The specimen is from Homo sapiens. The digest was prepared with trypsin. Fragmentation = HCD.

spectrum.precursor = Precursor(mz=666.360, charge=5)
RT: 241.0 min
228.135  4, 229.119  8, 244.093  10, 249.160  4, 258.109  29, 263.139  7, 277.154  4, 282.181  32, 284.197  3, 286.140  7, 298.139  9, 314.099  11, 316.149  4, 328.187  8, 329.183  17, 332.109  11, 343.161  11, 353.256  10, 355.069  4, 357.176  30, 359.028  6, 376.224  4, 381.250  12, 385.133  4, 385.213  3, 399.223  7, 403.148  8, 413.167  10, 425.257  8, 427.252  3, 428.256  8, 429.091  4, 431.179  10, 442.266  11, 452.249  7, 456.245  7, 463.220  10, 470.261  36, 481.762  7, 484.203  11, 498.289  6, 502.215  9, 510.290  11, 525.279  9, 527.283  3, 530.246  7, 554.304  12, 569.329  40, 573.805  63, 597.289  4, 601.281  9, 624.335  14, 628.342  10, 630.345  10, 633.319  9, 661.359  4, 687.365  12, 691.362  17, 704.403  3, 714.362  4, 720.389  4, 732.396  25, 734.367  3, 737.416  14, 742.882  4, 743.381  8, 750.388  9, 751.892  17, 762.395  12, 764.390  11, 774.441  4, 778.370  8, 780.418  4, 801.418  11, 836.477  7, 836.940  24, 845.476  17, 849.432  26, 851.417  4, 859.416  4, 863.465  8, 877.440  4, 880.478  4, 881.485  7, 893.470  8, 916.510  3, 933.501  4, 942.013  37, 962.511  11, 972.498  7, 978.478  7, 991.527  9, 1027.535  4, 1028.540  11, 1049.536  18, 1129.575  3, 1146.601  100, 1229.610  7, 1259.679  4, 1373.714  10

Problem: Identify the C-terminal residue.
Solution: Arginine (R)

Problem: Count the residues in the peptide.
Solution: 31 amino acid residues.

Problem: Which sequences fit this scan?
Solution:
* AADVLVYLADDTVVPLAVENLPSLSAHELHR	0.99

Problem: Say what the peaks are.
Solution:
internal-NL 228.135
internal-VE 229.119
internal-EN 244.093
internal-YL-CO 249.160
b3 258.109
internal-VY 263.139
internal-YL 277.154
internal-PLA 282.181
internal-LAV 284.197
internal-ADV 286.140
internal-DTV-H2O 298.139
internal-DDT-H2O 314.099
internal-DTV 316.149
internal-DVL 328.187
a4 329.183
internal-DDT 332.109
internal-VEN 343.161
b4 357.176
internal-LVY 376.224
internal-VPLA 381.250
internal-ADVL 399.223
internal-ADDT 403.148
y3 425.257
internal-DVLV 427.252
internal-DDTV 431.179
a5 442.266
b5-H2O 452.249
internal-VENL 456.245
internal-YLAD 463.220
b5 470.261
y8 2+ 481.762
internal-PLAVE 510.290
y9 2+ 525.279
y4 554.304
b6 569.329
y10 2+ 573.805
internal-PLAVEN 624.335
y17 3+ 628.342
y11 2+ 630.345
y18 3+ 661.359
y12 2+ 687.365
y5 691.362
b7 732.396
y13-H2O 2+ 742.882
y13-NH3 2+ 743.381
y13 2+ 751.892
y6 762.395
y14 2+ 801.418
y15 2+ 836.940
b8 845.476
y7 849.432
y16 2+ 893.470
b9 916.510
y17-NH3 2+ 933.501
y17 2+ 942.013
y8 962.511
y18 2+ 991.527
y9 1049.536
y10-NH3 1129.575
y10 1146.601
b12-H2O 1229.610
y11 1259.679
y12 1373.714

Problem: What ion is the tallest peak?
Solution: The annotation at m/z 1146.601 is y10, which stands for the last 10 residues (PSLSAHELHR), charge 1+.

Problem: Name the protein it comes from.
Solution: FERM domain-containing protein 8 (FRMD8, Q9BZ67), residues 29 to 59.

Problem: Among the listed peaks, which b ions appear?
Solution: b3, b4, b5, b6, b7, b8 and b9.

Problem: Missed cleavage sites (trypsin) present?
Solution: No missed sites.